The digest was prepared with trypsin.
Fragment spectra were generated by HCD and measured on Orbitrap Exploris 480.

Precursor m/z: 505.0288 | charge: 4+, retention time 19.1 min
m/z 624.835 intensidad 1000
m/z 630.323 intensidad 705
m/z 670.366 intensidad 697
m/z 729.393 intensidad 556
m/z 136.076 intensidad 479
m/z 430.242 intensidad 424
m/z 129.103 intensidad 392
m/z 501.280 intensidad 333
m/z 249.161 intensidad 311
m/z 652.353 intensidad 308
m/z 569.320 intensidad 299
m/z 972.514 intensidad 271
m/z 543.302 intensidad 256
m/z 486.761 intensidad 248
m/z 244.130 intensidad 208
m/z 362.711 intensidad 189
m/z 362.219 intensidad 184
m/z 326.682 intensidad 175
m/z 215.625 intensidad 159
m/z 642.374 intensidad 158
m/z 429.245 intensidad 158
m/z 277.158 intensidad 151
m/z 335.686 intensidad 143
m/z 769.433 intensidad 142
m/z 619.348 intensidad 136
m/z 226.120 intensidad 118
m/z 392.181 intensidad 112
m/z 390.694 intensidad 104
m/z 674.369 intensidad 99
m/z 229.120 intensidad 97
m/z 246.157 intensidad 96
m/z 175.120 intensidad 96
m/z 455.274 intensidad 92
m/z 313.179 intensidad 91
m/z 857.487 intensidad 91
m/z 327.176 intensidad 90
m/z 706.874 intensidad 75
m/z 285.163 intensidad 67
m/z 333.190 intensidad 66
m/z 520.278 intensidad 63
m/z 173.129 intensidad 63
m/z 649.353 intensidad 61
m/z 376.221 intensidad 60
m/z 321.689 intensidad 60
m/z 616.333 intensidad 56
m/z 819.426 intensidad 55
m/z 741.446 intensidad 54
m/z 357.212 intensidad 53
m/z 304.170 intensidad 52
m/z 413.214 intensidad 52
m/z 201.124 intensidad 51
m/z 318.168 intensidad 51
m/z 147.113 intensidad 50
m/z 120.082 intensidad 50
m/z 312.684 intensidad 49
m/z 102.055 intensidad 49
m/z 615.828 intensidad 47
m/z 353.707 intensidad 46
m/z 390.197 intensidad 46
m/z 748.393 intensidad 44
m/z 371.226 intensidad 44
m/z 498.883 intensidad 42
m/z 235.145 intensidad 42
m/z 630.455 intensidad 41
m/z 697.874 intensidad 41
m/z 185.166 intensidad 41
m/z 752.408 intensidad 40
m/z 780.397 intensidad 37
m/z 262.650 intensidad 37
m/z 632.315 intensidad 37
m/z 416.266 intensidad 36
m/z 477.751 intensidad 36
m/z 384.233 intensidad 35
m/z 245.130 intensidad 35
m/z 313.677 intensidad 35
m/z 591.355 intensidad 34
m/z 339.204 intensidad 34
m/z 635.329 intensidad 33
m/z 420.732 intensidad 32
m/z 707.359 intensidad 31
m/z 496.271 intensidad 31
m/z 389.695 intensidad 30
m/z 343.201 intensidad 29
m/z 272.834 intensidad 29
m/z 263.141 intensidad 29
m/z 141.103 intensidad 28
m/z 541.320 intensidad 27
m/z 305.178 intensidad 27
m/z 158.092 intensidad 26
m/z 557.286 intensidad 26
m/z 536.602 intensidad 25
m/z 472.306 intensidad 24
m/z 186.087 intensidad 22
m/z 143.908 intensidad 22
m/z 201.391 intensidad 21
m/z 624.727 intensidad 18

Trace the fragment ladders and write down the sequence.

The precursor, m/z 505.0288 with charge state 4+, has neutral mass 2016.086 Da.

y ladder, read from the C-terminal end, beginning with water plus a proton (19.018):
y1 175.120: +156.102 = R
y3 333.190: +158.070 = a mass that would fit A + S, or G + T
y4 430.242: +97.052 = P
y5 501.280: +71.038 = A
y6 630.323: +129.043 = E
y7 729.393: +99.070 = V
y8 857.487: +128.094 = K
y9 972.514: +115.027 = D
Going from the last y ion to the whole peptide (MH+): 1044.58 = an open gap

Starting from a proton (1.007), the b series reads from the N-terminus:
b ion 384.233: +383.226 = an open gap
b ion 455.274: +71.041 = A
b ion 569.320: +114.046 = N
b ion 670.366: +101.046 = T
b ion 769.433: +99.067 = V

The complement of y 972.514 lies 276.15 from b 769.433: a mass that would fit L/I + Y

Result: [gap 383.226]ANTV[gap 276.15]DKVEAP[gap 158.070]R, incomplete where a mass is shown.

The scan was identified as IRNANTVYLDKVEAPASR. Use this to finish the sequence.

IRN accounts for the 383.226 gap (calc. 383.228).
YL accounts for the 276.15 gap (calc. 276.147).
AS accounts for the 158.070 gap (calc. 158.069).
The peptide's calculated mass is 2016.075 Da.

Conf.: firm
What each peak is: 624.84 -> y11^2 | 630.32 -> y6 | 670.37 -> b6 | 729.39 -> y7 | 136.08 -> Y immonium | 430.24 -> y4 | 501.28 -> y5 | 249.16 -> int(YL-CO) | 652.35 -> b6-H2O | 569.32 -> b5 | 972.51 -> y9 | 543.30 -> y10^2 | 486.76 -> y9^2 | 244.13 -> int(DK) | 326.68 -> b6-H2O^2 | 215.63 -> y4^2 | 642.37 -> a6 | 429.25 -> y8^2 | 277.16 -> int(YL) | 335.69 -> b6^2 | 769.43 -> b7 | 392.18 -> int(YLD) | 674.37 -> y12^2 | 229.12 -> int(LD) | 175.12 -> y1 | 455.27 -> b4 | 857.49 -> y8 | 327.18 -> b6-NH3^2 | 285.16 -> b5^2 | 333.19 -> y3 | 520.28 -> int(YLDK) | 173.13 -> int(TV-CO) | 616.33 -> y11-H2O^2+i | 357.21 -> int(LDK) | 413.21 -> y4-NH3 | 201.12 -> int(TV) | 102.06 -> E immonium | 615.83 -> y11-H2O^2 | 235.15 -> int(VY-CO) | 752.41 -> b7-NH3 | 477.75 -> y9-H2O^2 | 384.23 -> b3 | 420.73 -> y8-NH3^2 | 343.20 -> int(DKV) | 263.14 -> int(VY) | 541.32 -> a5 | 158.09 -> y1-NH3 | 186.09 -> int(NA)